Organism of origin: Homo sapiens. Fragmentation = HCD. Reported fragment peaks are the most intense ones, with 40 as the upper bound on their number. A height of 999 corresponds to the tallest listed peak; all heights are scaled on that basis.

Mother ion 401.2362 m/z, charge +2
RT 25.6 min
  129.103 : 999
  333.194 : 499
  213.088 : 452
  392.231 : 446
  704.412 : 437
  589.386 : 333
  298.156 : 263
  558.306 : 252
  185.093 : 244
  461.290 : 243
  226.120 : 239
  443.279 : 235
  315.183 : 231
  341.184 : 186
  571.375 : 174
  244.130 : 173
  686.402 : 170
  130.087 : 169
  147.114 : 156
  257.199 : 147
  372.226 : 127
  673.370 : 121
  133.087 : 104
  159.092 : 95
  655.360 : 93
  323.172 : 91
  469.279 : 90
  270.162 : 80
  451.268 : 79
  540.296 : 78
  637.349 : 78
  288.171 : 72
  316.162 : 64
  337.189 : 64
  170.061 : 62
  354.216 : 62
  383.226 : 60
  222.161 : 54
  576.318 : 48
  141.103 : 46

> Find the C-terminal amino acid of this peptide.
Lysine, written K.

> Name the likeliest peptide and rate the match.
PDKKWK
Conf.: 99%

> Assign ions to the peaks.
y1	147.11
y2	333.19
y3	461.29
y4	589.39
y5	704.41
b2	213.09
b3	341.18
b4	469.28
b5	655.36
y1-H2O	129.10
y1-NH3	130.09
y2-H2O	315.18
y3-H2O	443.28
y4-H2O	571.38
y5-H2O	686.40
b3-H2O	323.17
b4-H2O	451.27
b5-H2O	637.35
a2	185.09
precursor-H2O++	392.23
internal DK	244.13
internal KK	257.20
internal DKK	372.23
internal DKKW	558.31
imm. W	159.09

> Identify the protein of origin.
Endoribonuclease LACTB2 (LACTB2, Q53H82), residues 280 to 285.